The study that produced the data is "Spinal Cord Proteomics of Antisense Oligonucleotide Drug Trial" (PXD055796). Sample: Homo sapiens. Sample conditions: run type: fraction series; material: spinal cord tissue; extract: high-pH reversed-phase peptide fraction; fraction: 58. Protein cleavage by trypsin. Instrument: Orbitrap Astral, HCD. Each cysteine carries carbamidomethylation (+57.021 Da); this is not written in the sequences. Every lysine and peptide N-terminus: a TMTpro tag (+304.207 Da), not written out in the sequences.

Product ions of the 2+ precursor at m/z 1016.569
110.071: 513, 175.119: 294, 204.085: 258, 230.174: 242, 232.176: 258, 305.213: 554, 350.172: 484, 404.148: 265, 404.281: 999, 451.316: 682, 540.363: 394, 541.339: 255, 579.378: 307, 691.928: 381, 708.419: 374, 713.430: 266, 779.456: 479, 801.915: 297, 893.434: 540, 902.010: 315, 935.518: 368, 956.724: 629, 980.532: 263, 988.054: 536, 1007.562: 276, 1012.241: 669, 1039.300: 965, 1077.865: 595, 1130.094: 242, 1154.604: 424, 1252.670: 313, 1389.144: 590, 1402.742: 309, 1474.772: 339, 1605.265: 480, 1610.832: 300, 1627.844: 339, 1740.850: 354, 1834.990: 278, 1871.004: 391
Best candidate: VHAENGELVAEGAK
Assignment confidence: secure, 98%
Mods: only the fixed ones | Monoisotopic mass: 2031.1246 Da | Matched intensity: 35% | Bond coverage: 7 of 13 | Protein: Dihydropyrimidinase-related protein 5 (DPYSL5, Q9BPU6) | Taxon: Homo sapiens | Observed mass: 2031.123 Da
Annotation: Imm-H (110.07) | tag ion (305.21) | b1 (404.28) | y1 (451.32) | b2 (541.34) | y3 (579.38) | y4 (708.42) | y5 (779.46) | p-H2O++ (1007.56) | b8 (1154.60) | y11-H2O (1402.74) | y12-NH3 (1474.77) | y13-H2O (1610.83)